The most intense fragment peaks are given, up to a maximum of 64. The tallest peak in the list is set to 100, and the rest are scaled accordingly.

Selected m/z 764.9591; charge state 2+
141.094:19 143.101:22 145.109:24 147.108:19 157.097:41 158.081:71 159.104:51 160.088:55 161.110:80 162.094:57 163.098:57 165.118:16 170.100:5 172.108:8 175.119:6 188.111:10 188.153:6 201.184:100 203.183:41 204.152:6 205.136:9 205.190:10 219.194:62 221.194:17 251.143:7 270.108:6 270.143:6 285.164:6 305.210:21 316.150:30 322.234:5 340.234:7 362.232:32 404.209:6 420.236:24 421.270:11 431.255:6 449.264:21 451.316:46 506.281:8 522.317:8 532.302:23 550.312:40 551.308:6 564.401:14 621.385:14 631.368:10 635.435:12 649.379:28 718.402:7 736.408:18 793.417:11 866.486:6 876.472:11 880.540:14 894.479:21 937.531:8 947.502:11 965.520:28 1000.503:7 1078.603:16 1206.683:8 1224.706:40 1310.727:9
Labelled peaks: 451.316: y1, 564.401: y2, 635.435: y3, 880.540: y6, 362.232: b1, 449.264: b2, 550.312: b3, 649.379: b4, 736.408: b5, 894.479: b7, 965.520: b8, 1078.603: b9, 431.255: b2-H2O, 532.302: b3-H2O, 631.368: b4-H2O, 718.402: b5-H2O, 876.472: b7-H2O, 947.502: b8-H2O, 421.270: a2, 522.317: a3, 621.385: a4, 866.486: a7, 305.210: whole tag
Assignment: (itraq8)-GSTVSGTALK(itraq8), 99%
Modified residues: an iTRAQ 8-plex tag on the N-terminus and an iTRAQ 8-plex tag on K10 | Chemical formula: C52[13C]14H117N17[15N]2O21 | Error: -3.0 ppm | Share of listed intensity explained: 30% | Bonds covered: 8 of 9 | Protein's organism: Phaeodactylum tricornutum | Neutral mass: 1527.904 Da | Peptide ends: one end was not made by the enzyme | Order taken from the database: G6-T7

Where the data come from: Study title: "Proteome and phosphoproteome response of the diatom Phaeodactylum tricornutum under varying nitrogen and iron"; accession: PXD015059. The origin of the sample is Phaeodactylum tricornutum. Sample conditions: material: cells. The protease here was trypsin. Run on LTQ Orbitrap Velos.